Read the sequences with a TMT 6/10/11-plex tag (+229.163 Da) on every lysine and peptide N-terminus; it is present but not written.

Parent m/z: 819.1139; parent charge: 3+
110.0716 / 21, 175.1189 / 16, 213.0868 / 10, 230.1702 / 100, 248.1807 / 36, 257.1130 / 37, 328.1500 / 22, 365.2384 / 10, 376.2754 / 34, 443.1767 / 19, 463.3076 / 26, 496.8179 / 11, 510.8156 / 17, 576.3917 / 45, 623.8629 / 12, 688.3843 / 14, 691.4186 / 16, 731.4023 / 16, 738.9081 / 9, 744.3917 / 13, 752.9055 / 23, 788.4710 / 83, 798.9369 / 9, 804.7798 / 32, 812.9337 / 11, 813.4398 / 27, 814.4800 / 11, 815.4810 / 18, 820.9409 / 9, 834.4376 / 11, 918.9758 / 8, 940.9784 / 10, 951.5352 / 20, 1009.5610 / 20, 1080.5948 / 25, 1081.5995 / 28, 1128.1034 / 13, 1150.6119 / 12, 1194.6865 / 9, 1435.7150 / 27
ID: DQIIFMVGRGYASPDLSK
Confidence: 0.85
Alternative assignments: none close
Modified residues: only the fixed ones | Bond coverage: 5 of 17 | Observed mass: 2454.320 Da
Assigned peaks: tag ion 230.1702; y1+ 376.2754; y2+ 463.3076; y3+ 576.3917; y4+ 691.4186; y12-NH3++ 731.4023; y5+ 788.4710; p-NH3+++ 813.4398; b13++ 834.4376

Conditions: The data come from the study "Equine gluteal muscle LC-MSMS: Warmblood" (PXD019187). The sample was taken from Equus caballus. The study asks which molecular changes drive myofibrillar myopathy (MFM) in Warmblood horses. Gluteus medius biopsies from 5 MFM and 4 control Warmblood horses were profiled by TMT10 quantitative proteomics alongside a separate mRNA-seq dataset. Sample details: strain: Warmblood; material: gluteus medius muscle; mixed groups: myofibrillar myopathy and control horses in one TMT10 set; extract: RIPA buffer protein extract, tryptic peptides. Protease for the digest: trypsin. The instrument in this experiment was Q Exactive HF.